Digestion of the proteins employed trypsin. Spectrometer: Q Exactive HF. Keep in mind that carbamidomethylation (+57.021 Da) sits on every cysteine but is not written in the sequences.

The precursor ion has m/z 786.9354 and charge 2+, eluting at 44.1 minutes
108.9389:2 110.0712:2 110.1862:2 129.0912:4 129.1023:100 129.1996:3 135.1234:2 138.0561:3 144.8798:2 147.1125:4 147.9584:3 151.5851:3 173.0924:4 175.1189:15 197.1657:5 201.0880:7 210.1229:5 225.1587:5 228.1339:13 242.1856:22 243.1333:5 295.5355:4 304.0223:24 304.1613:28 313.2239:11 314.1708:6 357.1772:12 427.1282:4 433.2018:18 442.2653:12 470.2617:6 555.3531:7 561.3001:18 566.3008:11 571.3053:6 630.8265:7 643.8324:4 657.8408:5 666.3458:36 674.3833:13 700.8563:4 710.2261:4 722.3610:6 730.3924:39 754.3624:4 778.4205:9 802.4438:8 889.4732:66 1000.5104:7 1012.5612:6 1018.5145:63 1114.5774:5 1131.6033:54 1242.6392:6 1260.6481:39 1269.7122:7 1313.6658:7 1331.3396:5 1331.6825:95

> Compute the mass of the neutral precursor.
1571.856 Da, which is the difference m/z − 1.00728 multiplied by 2.

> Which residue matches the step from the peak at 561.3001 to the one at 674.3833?
Gap 113.0832: leucine or isoleucine (L/I), residue mass 113.0841.

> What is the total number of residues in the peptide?
Residues: 13.

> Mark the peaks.
175.1189 [y(1) +R]; 304.1613 [y(2) +E]; 433.2018 [y(3) +E]; 561.3001 [y(4) +K]; 674.3833 [y(5) +I]; 802.4438 [y(6) +Q]; 889.4732 [y(7) +S]; 1018.5145 [y(8) +E]; 1131.6033 [y(9) +L]; 566.3008 [y(9)(2+)]; 1260.6481 [y(10) +E]; 630.8265 [y(10)(2+)]; 1331.6825 [y(11) +A]; 666.3458 [y(11)(2+)]; 730.3924 [y(12)(2+) +K]; 242.1856 [b(2) +LK]; 313.2239 [b(3) +A]; 442.2653 [b(4) +E]; 555.3531 [b(5) +L]; 1012.5612 [b(9)]; 1269.7122 [b(11) +KE]; 1000.5104 [y(8)-18]; 1114.5774 [y(9)-17]; 1242.6392 [y(10)-18]; 1313.6658 [y(11)-18]; 657.8408 [y(11)-17(2+)]; 225.1587 [b(2)-17]; 778.4205 [precursor-17(2+)]; 173.0924 [int AE-28]; 201.0880 [int AE]; 243.1333 [int EL]; 314.1708 [int AEL]

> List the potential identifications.
LKAELESQIKEER
Est. probability: 99%
Could also be: none

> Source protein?
site-specific DNA-methyltransferase (adenine-specific) (HCBAA847_2281, A0AAI8MQF9), residues 472 to 484.